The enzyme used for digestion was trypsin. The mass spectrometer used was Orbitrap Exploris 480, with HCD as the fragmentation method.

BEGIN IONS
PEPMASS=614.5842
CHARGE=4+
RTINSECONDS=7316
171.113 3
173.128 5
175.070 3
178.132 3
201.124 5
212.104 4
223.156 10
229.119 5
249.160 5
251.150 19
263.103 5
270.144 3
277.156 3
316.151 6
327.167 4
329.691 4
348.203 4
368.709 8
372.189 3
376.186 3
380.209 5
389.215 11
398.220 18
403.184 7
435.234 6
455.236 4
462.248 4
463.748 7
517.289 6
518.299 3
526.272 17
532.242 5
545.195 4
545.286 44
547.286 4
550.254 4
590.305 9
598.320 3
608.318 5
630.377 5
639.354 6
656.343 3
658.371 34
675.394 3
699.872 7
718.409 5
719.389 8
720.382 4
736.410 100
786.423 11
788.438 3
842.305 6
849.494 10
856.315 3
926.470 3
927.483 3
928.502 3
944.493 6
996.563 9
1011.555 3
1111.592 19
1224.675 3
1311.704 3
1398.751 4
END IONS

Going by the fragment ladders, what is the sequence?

Precursor record: m/z 614.5842 | charge 4+ | neutral mass 2454.308 Da.

Here is the y series, read from the C-terminus and starting from water plus a proton (19.018):
y? 389.215: +370.197 = an unassigned stretch
y? 526.272: +137.057 = H
y? 639.354: +113.082 = L/I
y? 736.410: +97.056 = P
y? 849.494: +113.084 = L/I
y? 996.563: +147.069 = F
y? 1111.592: +115.029 = D
y? 1224.675: +113.083 = L/I
y? 1311.704: +87.029 = S
y? 1398.751: +87.047 = S
Difference between MH+ and the last y ion: 1056.56 = an unassigned stretch

b series, read from the N-terminus, beginning at a proton (1.007):
b2 251.150: +250.143 = a gap that may be H + L/I (this step gives no order)
b3 398.220: +147.070 = F
b4 545.286: +147.066 = F
b5 658.371: +113.085 = L/I
b6 786.423: +128.052 = Q
b8 944.493: +158.070 = a gap that may be A + S, or G + T (this step gives no order)

Across the two ladders, b 944.493 to the complement of y 1398.751: 113.08 = L/I

Partial sequence: (250.143 Da)FFLQ(158.070 Da)LSSLDFLPLH(370.197 Da). Read L as L or I.

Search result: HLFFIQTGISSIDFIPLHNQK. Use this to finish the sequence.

250.143 = HL (calculated 250.143)
158.070 = TG (calculated 158.069)
370.197 = NQK (calculated 370.196)
Its calculated mass is 2454.306 Da, and the precursor gives 2454.308.

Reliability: 99%
Annotated peaks: y(6) at 736.410 | b(4) at 545.286 | b(5) at 658.371 | y(9) at 1111.592 | b(2) at 251.150 | b(3) at 398.220 | y(4) at 526.272 | b(6) at 786.423 | y(3) at 389.215 | y(7) at 849.494 | a(2) at 223.156 | PLHNQ internal at 590.305 | y(8) at 996.563 | y(6)^2 at 368.709 | y(6)-NH3 at 719.389 | b(8)-H2O^2 at 463.748 | SSID internal at 403.184 | y(12)^2 at 699.872 | y(5) at 639.354 | a(4) at 517.289 | b(8) at 944.493 | b(7)-H2O^2 at 435.234 | SID internal at 316.151 | IS internal at 201.124 | b(3)-H2O at 380.209 | a(5) at 630.377 | IS-CO internal at 173.128 | DF internal at 263.103 | ID internal at 229.119 | PLH internal at 348.203 | b(5)^2 at 329.691 | y(12) at 1398.751 | PLHN internal at 462.248 | y(10) at 1224.675 | SS internal at 175.070 | GI internal at 171.113 | y(11) at 1311.704 | y(3)-NH3 at 372.189 | IDF internal at 376.186